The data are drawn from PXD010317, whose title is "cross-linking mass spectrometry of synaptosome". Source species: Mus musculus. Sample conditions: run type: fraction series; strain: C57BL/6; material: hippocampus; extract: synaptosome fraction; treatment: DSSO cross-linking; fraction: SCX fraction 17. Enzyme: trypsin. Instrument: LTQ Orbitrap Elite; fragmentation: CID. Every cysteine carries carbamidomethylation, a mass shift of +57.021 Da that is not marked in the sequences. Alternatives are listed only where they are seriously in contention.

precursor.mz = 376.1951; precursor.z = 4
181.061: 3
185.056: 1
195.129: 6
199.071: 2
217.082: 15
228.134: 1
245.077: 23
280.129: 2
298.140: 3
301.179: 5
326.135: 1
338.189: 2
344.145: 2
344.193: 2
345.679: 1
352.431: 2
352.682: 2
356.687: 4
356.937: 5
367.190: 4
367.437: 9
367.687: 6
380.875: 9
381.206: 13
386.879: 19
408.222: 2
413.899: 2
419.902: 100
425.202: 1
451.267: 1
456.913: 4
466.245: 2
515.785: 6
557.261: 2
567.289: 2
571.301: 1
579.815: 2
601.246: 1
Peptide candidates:
#1 DEVQELRQDNKK - 0.90
PTMs: none | Intensity explained: 70% | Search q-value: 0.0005 | From protein: Rho guanine nucleotide exchange factor 7 (Arhgef7, Q9ES28) | Protein positions: 815-826 | Taxon: Mus musculus
Peaks accounted for:
| m/z | ion |
|---|---|
| 195.129 | y3++ |
| 451.267 | y7++ |
| 301.179 | y7+++ |
| 515.785 | y8++ |
| 344.193 | y8+++ |
| 579.815 | y9++ |
| 386.879 | y9+++ |
| 419.902 | y10+++ |
| 245.077 | b2 |
| 344.145 | b3 |
| 601.246 | b5 |
| 557.261 | b9++ |
| 571.301 | y9-NH3++ |
| 326.135 | b3-H2O |
| 217.082 | a2 |
| 228.134 | int(VQ) |